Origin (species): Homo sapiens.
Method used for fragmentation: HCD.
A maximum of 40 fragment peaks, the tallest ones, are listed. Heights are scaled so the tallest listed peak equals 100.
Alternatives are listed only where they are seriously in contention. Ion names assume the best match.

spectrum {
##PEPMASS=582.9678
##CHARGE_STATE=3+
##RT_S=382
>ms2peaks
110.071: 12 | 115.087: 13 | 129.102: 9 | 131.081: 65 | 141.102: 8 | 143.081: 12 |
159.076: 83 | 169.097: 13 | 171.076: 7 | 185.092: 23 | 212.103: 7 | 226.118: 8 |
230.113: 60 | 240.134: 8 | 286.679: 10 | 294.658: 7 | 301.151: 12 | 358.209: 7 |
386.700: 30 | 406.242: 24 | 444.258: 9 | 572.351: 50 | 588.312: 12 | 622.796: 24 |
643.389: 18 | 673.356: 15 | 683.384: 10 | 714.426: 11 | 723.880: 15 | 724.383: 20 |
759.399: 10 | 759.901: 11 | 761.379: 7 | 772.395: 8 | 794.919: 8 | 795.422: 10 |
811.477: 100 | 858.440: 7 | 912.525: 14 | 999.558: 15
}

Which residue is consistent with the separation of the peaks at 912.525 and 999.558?
Measured gap 87.033 versus residue mass 87.032: a match to serine (S).

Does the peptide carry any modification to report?
None.

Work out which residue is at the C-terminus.
Lysine (K).

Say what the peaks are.
y(5) 572.35 | y(5)(2+) 286.68 | y(6) +A 643.39 | y(7) +A 714.43 | y(8) +P 811.48 | y(8)(2+) 406.24 | y(9) +T 912.53 | y(10) +S 999.56 | y(14)(2+) 673.36 | y(15)(2+) +T 723.88 | y(16)(2+) +A 759.40 | y(17)(2+) +A 794.92 | b(2) +SA 159.08 | b(3) +A 230.11 | b(4) +A 301.15 | y(1)-H2O 129.10 | b(3)-H2O 212.10 | a(2) 131.08 | internal-AA-CO 115.09 | internal-PA-CO 141.10 | internal-AA 143.08 | internal-PA 169.10 | internal-PAA 240.13 | y(15)(2+) iso1 724.38 | y(16)(2+) iso1 759.90 | y(17)(2+) iso1 795.42

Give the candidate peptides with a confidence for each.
{"SAAATGTSTSTPAAPTARK": "99%"}

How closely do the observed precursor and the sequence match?
The theoretical m/z is 582.9709, which gives an error of -5.3 ppm.

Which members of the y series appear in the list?
y5, y6, y7, y8, y9, y10, y14, y15, y16 and y17.